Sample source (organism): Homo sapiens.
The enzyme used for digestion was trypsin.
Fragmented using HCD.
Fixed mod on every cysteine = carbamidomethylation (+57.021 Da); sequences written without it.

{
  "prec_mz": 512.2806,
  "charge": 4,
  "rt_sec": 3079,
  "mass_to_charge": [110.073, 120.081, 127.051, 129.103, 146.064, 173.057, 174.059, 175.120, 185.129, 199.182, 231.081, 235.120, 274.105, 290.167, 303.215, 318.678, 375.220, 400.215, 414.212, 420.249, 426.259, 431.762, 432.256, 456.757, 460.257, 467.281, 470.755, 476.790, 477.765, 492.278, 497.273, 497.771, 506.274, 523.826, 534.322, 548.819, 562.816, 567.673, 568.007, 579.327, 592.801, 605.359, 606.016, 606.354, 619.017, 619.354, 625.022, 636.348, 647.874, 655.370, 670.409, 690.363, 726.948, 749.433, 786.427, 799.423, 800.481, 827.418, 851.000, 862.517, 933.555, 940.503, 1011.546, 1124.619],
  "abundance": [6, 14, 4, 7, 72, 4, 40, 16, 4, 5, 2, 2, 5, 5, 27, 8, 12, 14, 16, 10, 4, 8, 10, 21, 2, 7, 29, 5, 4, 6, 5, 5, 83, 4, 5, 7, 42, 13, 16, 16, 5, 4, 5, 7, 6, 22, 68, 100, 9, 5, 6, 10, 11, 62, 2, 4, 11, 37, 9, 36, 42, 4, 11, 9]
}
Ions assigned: 175.120 y1 +R; 303.215 y2 +K; 432.256 y3 +E; 579.327 y4 +F; 290.167 y4²⁺; 636.348 y5 +G; 318.678 y5²⁺; 749.433 y6 +L; 375.220 y6²⁺; 862.517 y7 +L; 431.762 y7²⁺; 933.555 y8 +A; 467.281 y8²⁺; 523.826 y9²⁺ +I; 670.409 y11²⁺ +RH; 726.948 y12²⁺ +I; 800.481 y13²⁺ +F; 851.000 y14²⁺ +T; 567.673 y14³⁺; 606.016 y15³⁺ +D; 625.022 y16³⁺ +G; 174.059 b1 +(ac)-M; 231.081 b2 +G; 592.801 b10²⁺; 799.423 b14-NH3²⁺; 146.064 a1; 173.057 internal GD; 185.129 internal IA; 274.105 internal GDT; 110.073 imm(H); 120.081 imm(F); 568.007 y14³⁺ M+1; 606.354 y15³⁺ M+1
Call: (ac)-MGDTFIRHIALLGFEKR - 99%
PTMs: acetylation on the N-terminus | Molecular formula: C93H148N26O24S | Monoisotopic mass: 2045.0881 Da | Share of listed intensity explained: 62% | Residues the ladder does not order: R7-H8